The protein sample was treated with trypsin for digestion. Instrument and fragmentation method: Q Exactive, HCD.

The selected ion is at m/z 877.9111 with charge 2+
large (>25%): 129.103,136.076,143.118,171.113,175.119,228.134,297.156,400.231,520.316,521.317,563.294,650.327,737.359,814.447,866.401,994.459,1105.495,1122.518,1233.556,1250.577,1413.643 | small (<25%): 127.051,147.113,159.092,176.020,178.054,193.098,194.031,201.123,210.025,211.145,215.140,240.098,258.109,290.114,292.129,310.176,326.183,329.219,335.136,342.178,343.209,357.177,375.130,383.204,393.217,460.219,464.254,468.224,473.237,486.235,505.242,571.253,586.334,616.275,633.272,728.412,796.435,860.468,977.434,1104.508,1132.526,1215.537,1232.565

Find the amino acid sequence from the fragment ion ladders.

Precursor (2+) at m/z 877.9111: neutral mass 1753.808 Da.

From a start of water plus a proton (19.018), the y ions read from the C-terminal end:
y1 175.119: +156.101 = R
y3 343.209: +168.090 = possibly A + P
y4 400.231: +57.022 = G
y5 563.294: +163.063 = Y
y6 650.327: +87.033 = S
y7 737.359: +87.032 = S
y8 866.401: +129.042 = E
y9 994.459: +128.058 = Q
y10 1122.518: +128.059 = Q
y11 1250.577: +128.059 = Q
y12 1413.643: +163.066 = Y
Beyond the last y ion, up to the whole peptide (MH+): 341.17 = residues not identified by this step

b ladder as read from the N-terminus, with a proton (1.007) as the base:
b2 171.113: +170.106 = possibly A + V, or G + L/I
b3 228.134: +57.021 = G
b4 342.178: +114.044 = N
b5 505.242: +163.064 = Y
b(n) 1105.495: +600.253 = residues not identified by this step

Putting the steps together: <gap 170.106>GNYQQQESSYG<gap 168.090>R. This is not a full sequence.

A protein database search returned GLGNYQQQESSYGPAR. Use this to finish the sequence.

GL accounts for the 170.106 gap (calc. 170.106).
PA accounts for the 168.090 gap (calc. 168.090).
The peptide's calculated mass is 1753.802 Da.

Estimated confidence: 99%
Assigned peaks: 1122.518 [y10], 737.359 [y7], 994.459 [y9], 136.076 [imm(Y)], 866.401 [y8], 1250.577 [y11], 400.231 [y4], 175.119 [y1], 143.118 [a2], 1105.495 [b10], 650.327 [y6], 1413.643 [y12], 1233.556 [y11-NH3], 228.134 [b3], 563.294 [y5], 171.113 [b2], 1104.508 [y10-H2O], 616.275 [b6-NH3], 977.434 [y9-NH3], 335.136 [int(GNY)], 343.209 [y3], 240.098 [int(QE-H2O)], 383.204 [y4-NH3], 292.129 [int(YQ)], 258.109 [int(QE)], 342.178 [b4], 326.183 [y3-NH3], 505.242 [b5], 1232.565 [y11-H2O]